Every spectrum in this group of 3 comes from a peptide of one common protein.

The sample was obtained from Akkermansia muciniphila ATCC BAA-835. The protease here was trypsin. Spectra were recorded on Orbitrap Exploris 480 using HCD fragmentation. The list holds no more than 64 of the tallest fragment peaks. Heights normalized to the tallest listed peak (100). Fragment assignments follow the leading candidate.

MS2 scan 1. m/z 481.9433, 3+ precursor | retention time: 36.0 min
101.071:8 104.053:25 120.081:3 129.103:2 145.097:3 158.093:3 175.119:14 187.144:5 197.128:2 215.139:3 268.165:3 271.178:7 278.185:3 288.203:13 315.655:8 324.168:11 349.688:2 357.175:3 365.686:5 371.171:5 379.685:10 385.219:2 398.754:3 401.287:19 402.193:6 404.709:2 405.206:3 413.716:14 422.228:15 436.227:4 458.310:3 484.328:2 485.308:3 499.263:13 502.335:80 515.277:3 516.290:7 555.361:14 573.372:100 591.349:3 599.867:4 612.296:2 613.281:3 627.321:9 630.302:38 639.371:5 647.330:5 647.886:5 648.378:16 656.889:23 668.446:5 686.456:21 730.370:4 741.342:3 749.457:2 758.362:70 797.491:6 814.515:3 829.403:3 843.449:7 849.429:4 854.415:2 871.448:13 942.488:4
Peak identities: 175.119: y1 +R, 288.203: y2 +L, 401.287: y3 +L, 502.335: y4 +T, 573.372: y5 +A, 686.456: y6 +L, 814.515: y7 +Q, 599.867: y10++ +RLD, 656.889: y11++ +N, 402.193: b3 +MNR, 515.277: b4 +L, 630.302: b5 +D, 315.655: b5++, 758.362: b6 +Q, 379.685: b6++, 871.448: b7 +L, 436.227: b7++, 942.488: b8 +A, 158.093: y1-NH3, 271.178: y2-NH3, 484.328: y4-H2O, 485.308: y4-NH3, 555.361: y5-H2O, 278.185: y5-H2O++, 668.446: y6-H2O, 797.491: y7-NH3, 398.754: y7-H2O++, 591.349: y10-NH3++, 647.886: y11-H2O++, 648.378: y11-NH3++, 612.296: b5-H2O, 613.281: b5-NH3, 741.342: b6-NH3, 371.171: b6-NH3++, 854.415: b7-NH3, 730.370: a6, 843.449: a7, 187.144: internal TL-CO, 197.128: internal TL-H2O, 215.139: internal TL, 357.175: internal LDQ, 385.219: internal RLD, 499.263: internal NRLD, 101.071: imm Q, 104.053: imm M
Possible peptides:
* MNRLDQLATLLR, 0.99

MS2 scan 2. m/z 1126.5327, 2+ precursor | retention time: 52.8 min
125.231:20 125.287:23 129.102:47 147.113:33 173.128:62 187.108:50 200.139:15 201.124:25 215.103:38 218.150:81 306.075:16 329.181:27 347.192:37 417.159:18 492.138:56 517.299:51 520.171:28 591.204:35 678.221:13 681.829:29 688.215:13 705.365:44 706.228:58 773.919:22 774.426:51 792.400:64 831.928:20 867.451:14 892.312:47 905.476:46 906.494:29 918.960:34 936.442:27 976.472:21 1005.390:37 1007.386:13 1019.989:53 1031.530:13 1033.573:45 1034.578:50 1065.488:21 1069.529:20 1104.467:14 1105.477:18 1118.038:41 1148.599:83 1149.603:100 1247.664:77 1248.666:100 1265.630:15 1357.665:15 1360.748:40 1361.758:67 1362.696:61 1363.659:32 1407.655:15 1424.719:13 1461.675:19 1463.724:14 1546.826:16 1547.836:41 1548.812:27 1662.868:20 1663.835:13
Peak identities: 147.113: y1 +K, 218.150: y2 +A, 347.192: y3 +E, 517.299: y5 +GL, 705.365: y7 +GM, 792.400: y8 +S, 905.476: y9 +L, 1033.573: y10 +K, 1148.599: y11 +D, 1247.664: y12 +V, 1360.748: y13 +L, 1546.826: y14 +W, 773.919: y14++, 215.103: b2 +DV, 417.159: b4 +SD, 520.171: b5 +C, 591.204: b6 +A, 706.228: b7 +D, 892.312: b8 +W, 1005.390: b9 +L, 1104.467: b10 +V, 129.102: y1-H2O, 200.139: y2-H2O, 201.124: y2-NH3, 329.181: y3-H2O, 187.108: a2, 306.075: internal SDC, 1034.578: y10 isotope, 1105.477: b10 isotope, 1149.603: y11 isotope, 1248.666: y12 isotope
Possible peptides:
* DVSDCADWLVDKLSGMGLEAK, 0.99

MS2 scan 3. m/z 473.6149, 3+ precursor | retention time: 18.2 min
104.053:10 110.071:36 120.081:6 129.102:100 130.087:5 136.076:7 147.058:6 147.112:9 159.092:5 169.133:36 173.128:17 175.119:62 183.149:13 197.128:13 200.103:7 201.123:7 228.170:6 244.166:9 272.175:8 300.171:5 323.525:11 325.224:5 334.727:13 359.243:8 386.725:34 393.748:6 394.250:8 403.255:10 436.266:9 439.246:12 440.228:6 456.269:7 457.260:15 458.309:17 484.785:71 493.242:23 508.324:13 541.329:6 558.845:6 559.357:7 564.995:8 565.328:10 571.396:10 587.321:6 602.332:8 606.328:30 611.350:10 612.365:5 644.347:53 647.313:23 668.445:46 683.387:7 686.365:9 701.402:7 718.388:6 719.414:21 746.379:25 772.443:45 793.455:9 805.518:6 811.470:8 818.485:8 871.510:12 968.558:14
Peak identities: 175.119: y1 +R, 359.243: y3 +LA, 458.309: y4 +V, 571.396: y5 +I, 668.445: y6 +P, 334.727: y6++, 403.255: y7++ +H, 508.324: y9++ +PL, 558.845: y10++ +T, 147.058: a2, 110.071: imm H
Possible peptides:
* ACKTPLHPIVLAR, 0.99
Likely also present: AQKPVSLSIPVKGGQQVR/4 at m/z 473.78, with 200.103: b2, 611.350: b6, 644.347: y6, 772.443: y7, 811.470: b8, 871.510: y8, 968.558: y9

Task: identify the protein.
Peptidase M20 (Amuc_1759, B2UMM1).

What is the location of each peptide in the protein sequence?
MNRLDQLATLLR (20-31), DVSDCADWLVDKLSGMGLEAK (44-64), ACKTPLHPIVLAR (65-77).

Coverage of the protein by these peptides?
A total of 46 of 465 residues (10%).